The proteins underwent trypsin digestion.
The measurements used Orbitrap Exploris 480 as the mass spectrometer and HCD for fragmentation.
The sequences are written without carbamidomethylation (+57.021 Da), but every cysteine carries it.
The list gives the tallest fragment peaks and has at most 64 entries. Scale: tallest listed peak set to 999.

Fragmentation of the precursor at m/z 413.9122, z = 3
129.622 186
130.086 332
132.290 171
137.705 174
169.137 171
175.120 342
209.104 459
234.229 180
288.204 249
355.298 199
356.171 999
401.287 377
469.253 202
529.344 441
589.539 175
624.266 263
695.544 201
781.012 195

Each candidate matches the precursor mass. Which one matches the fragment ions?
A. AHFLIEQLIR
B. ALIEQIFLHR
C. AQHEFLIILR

The answer is A, AHFLIEQLIR. b and y ions matched: 7 for A, 1 for B and 3 for C.

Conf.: secure
Assignments:
175.120	y(1)
288.204	y(2)
401.287	y(3)
529.344	y(4)
209.104	b(2)
356.171	b(3)
469.253	b(4)